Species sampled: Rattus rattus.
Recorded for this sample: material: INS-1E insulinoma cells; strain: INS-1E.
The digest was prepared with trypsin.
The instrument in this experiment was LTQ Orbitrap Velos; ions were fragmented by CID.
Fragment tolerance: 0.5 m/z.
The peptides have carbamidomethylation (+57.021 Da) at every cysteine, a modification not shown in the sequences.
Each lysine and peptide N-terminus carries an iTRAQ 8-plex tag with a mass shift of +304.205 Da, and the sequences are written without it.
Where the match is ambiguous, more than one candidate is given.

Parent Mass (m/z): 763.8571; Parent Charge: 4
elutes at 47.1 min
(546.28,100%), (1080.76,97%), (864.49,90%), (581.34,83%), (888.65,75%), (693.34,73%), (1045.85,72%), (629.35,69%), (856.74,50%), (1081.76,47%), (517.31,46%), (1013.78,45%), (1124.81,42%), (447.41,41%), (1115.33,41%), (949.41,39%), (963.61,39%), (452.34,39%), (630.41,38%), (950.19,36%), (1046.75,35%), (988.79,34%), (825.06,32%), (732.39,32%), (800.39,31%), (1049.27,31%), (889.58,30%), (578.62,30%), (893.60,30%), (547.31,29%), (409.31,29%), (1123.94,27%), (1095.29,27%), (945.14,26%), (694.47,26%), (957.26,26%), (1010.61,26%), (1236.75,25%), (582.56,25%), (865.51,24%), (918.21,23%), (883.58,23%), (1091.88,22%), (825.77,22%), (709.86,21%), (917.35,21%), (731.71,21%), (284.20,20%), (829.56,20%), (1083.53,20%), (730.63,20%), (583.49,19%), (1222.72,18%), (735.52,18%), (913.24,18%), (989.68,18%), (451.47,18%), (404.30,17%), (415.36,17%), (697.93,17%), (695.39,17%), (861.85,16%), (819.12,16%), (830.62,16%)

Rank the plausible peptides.
1. M(ox)EPGEVNSLGERYDFDSIM(ox)HYAR - 0.99

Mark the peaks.
409.31 → y3
447.41 → y7(2+)
452.34 → b1
546.28 → y4
547.31 → y4+i
578.62 → y9(2+)
581.34 → b2
693.34 → y5
694.47 → y5+i
730.63 → y18(3+)
732.39 → b11(2+)
735.52 → b4
825.06 → y21(3+)
864.49 → b5
865.51 → b5+i
888.65 → y14(2+)
893.60 → y7
945.14 → y15(2+)
949.41 → b14(2+)
963.61 → b6
988.79 → y16(2+)
1045.85 → y17(2+)
1080.76 → b16(2+)
1095.29 → y18(2+)
1123.94 → b17(2+)
1236.75 → y21(2+)

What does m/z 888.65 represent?
For m/z 888.65, the assignment is y14(2+): the last 14 residues (GERYDFDSIMHYAR), charge 2+.